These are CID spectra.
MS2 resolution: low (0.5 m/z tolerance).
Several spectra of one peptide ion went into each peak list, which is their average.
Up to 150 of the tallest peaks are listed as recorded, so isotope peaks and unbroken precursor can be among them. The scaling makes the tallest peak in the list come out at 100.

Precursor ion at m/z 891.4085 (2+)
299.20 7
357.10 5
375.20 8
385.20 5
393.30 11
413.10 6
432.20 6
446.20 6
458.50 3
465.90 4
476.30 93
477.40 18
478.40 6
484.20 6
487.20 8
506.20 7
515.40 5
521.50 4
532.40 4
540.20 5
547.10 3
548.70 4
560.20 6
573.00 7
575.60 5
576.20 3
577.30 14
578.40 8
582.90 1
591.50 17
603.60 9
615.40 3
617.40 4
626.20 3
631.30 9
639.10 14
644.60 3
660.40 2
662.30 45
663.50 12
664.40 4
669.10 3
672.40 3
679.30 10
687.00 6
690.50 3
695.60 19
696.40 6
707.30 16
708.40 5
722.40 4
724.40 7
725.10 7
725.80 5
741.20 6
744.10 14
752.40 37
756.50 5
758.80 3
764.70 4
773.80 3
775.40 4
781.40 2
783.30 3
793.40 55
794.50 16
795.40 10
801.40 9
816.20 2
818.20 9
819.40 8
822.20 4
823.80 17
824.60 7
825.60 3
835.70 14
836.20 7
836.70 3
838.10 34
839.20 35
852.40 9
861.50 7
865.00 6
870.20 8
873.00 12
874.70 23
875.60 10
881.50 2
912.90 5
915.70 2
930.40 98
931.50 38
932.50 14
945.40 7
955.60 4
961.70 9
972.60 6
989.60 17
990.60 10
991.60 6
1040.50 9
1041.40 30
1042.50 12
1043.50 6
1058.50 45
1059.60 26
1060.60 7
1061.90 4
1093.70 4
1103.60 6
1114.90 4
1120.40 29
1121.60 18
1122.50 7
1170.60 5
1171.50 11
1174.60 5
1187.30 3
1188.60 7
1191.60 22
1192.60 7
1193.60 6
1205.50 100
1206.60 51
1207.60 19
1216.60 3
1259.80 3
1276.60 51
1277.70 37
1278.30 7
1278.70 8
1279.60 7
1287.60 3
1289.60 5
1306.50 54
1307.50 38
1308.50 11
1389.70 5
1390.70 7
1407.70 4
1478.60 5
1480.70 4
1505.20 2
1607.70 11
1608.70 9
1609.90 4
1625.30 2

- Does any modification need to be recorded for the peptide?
  The answer is no.

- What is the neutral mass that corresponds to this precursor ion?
  1780.802 Da, obtained as 2 × (m/z − 1.00728).

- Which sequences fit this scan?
  #1 FMNLAFQHMADTAER	0.99

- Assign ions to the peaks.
  y4+ (476.30), y6+ (662.30), y7+ (793.40), y8+ (930.40), y9+ (1058.50), y10+ (1205.50), y11+ (1276.60), y11++ (639.10), y12++ (695.60), y13++ (752.40), b3+ (393.30), b4+ (506.20), b5+ (577.30), b6+ (724.40), b7+ (852.40), b8+ (989.60), b9+ (1120.40), b10+ (1191.60), b11+ (1306.50), b12+ (1407.70), b13+ (1478.60), b14+ (1607.70), y7-H2O+ (775.40), y9-H2O+ (1040.50), y9-NH3+ (1041.40), y10-NH3+ (1188.60), b5-NH3+ (560.20), b6-NH3+ (707.30), b9-NH3+ (1103.60), b10-NH3+ (1174.60), b11-NH3+ (1289.60), b12-NH3+ (1390.70), y4+ 13C (477.40), b6-NH3+ 13C (708.40), y7+ 13C (794.50), y8+ 13C (931.50), b8+ 13C (990.60), y9-NH3+ 13C (1042.50), y9+ 13C (1059.60), b9+ 13C (1121.60), b10+ 13C (1192.60), y10+ 13C (1206.60), y11+ 13C (1277.70), b11+ 13C (1307.50), b14+ 13C (1608.70)

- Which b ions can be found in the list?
  b3, b4, b5, b6, b7, b8, b9, b10, b11, b12, b13 and b14.

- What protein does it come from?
  Uncharacterized protein YecA (yecA, P0AD05), residues 75 to 89.